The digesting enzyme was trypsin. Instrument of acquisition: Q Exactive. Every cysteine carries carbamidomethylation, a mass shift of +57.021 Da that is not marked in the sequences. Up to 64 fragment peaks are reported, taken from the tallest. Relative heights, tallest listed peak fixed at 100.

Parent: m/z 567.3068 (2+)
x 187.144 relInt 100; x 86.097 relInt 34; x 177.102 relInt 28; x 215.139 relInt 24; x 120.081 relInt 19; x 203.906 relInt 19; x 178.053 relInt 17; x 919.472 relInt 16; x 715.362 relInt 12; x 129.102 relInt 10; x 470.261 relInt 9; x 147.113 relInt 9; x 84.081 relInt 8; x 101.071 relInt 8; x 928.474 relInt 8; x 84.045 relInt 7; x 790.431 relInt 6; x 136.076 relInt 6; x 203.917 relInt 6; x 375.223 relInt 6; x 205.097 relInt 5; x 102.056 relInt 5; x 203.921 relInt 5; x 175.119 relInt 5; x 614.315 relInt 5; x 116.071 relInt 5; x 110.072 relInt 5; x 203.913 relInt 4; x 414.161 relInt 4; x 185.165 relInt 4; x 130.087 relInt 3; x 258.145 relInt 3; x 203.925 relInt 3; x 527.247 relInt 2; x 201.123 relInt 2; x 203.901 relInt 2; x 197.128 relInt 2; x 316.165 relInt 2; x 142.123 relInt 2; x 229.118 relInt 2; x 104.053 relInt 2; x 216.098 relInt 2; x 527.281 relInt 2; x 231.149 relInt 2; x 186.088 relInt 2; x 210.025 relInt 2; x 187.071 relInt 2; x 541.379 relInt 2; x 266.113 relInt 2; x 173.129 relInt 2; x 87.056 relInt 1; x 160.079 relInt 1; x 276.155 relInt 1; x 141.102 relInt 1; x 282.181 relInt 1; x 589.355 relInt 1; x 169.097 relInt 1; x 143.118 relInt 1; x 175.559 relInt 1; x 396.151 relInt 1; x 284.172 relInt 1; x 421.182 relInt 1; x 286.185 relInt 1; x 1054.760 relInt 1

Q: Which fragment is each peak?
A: y1 +K = 147.11 | y2 +E = 276.16 | y3 +V = 375.22 | y5 +TL = 589.36 | y7 +SN = 790.43 | y8 +E = 919.47 | b2 +TL = 215.14 | y1-H2O = 129.10 | y1-NH3 = 130.09 | y2-H2O = 258.15 | b2-H2O = 197.13 | b5-H2O = 527.25 | a2 = 187.14 | int(VE-CO) = 201.12 | int(NT) = 216.10 | int(VE) = 229.12 | E-H2O immonium = 84.05 | K-NH3 immonium = 84.08 | L/I immonium = 86.10 | N immonium = 87.06 | E immonium = 102.06

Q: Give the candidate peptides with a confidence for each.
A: TLESNTLVEK
Reliability: very strong, 99%
Close rivals: n/a

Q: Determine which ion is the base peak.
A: Assignment for m/z 187.144: a2, i.e. the first 2 residues (TL), charge 1+, minus CO.

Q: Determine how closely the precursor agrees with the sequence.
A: The expected m/z is 567.3061, making the error +1.3 ppm.

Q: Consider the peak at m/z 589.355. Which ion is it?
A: m/z 589.355 is labelled y5, which refers to the last 5 residues (TLVEK), charge 1+.

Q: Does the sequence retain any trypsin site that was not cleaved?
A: It has none.